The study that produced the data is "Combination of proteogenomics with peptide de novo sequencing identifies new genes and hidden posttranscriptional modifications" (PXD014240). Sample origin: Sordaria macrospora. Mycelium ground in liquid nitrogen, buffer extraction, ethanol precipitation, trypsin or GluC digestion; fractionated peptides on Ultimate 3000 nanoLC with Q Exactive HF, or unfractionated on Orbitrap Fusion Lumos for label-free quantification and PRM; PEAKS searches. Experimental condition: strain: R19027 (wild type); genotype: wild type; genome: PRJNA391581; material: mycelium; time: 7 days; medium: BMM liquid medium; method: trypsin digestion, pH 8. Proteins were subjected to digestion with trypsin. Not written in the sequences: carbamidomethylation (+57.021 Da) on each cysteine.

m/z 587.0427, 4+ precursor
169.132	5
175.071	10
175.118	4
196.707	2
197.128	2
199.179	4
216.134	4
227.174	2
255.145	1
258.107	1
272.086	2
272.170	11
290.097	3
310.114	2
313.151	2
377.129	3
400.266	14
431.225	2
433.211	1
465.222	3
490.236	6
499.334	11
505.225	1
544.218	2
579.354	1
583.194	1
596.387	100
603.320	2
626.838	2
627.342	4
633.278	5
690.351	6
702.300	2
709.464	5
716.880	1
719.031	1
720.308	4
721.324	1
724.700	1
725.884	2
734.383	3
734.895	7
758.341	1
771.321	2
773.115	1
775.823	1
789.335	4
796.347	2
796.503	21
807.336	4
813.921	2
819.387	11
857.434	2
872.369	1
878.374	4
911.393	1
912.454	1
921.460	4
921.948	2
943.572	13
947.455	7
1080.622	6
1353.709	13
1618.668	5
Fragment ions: 169.132: internal-PV-28; 175.071: b2; 175.118: y1; 197.128: internal-PV; 216.134: internal-SK; 255.145: y2-17; 272.086: b3-18; 272.170: y2; 290.097: b3; 310.114: internal-GDH; 377.129: b4; 400.266: y3; 499.334: y4; 505.225: b5; 579.354: y5-17; 596.387: y5; 626.838: y11^2+; 633.278: b7; 702.300: b8-18; 709.464: y6; 720.308: b8; 725.884: y13-17^2+; 734.383: y13^2+; 789.335: b9-18; 796.503: y7; 807.336: b9; 878.374: b10; 912.454: y18-17^2+; 943.572: y8; 1080.622: y9; 1353.709: y12; 1618.668: b17-18
Best match: SSDSKGASSANTGDHFSIPVKPR
Probability: 0.99
Elemental formula: C98H157N31O36 | Monoisotopic mass: 2344.1408 Da | Matched intensity: 76% | Cleavages seen: 19 of 22 | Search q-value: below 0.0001 | Source protein: D-arabinitol 2-dehydrogenase (SMACR_06320, A0A8S8ZYX7) | Protein's organism: Sordaria macrospora | Neutral mass: 2344.142 Da | Stretches of unproven order: G6-A7, G13-D14